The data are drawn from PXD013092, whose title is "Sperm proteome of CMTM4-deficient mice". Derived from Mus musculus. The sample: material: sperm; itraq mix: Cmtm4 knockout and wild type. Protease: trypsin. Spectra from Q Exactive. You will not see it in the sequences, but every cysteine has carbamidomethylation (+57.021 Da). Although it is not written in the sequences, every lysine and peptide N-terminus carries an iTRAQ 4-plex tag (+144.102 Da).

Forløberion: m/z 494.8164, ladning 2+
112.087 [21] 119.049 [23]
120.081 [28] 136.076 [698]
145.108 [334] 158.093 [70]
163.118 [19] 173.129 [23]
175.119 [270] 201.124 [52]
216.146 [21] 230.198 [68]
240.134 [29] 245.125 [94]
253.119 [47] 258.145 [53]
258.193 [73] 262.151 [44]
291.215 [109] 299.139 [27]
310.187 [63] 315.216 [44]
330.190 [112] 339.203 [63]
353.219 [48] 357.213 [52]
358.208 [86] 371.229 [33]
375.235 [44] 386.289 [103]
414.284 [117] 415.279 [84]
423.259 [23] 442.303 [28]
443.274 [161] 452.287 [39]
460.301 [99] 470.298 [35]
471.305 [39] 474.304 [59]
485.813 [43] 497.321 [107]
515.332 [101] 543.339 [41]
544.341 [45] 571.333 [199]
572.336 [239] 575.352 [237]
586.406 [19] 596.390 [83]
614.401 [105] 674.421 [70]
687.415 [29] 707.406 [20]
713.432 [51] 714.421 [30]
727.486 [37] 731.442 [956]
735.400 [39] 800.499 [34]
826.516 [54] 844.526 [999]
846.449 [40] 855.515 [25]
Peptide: IGVTVLSR
ID confidence: confident
PTMs: only the fixed ones
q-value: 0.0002
Precursor neutral mass: 987.618 Da
Peaks accounted for: 112.087 -> immonium R-NH3; 145.108 -> tag ion; 158.093 -> y1-NH3; 173.129 -> VT-CO internal; 175.119 -> y1; 201.124 -> VT internal; 230.198 -> a1; 240.134 -> GVT-H2O internal; 245.125 -> y2-NH3; 258.145 -> GVT internal; 258.193 -> b1; 262.151 -> y2; 315.216 -> b2; 357.213 -> GVTV internal; 358.208 -> y3-NH3; 375.235 -> y3; 386.289 -> a3; 414.284 -> b3; 474.304 -> y4; 485.813 -> precursor-H2O²⁺; 497.321 -> b4-H2O; 515.332 -> b4; 575.352 -> y5; 586.406 -> a5; 596.390 -> b5-H2O; 614.401 -> b5; 674.421 -> y6; 713.432 -> y7-H2O; 714.421 -> y7-NH3; 727.486 -> b6; 731.442 -> y7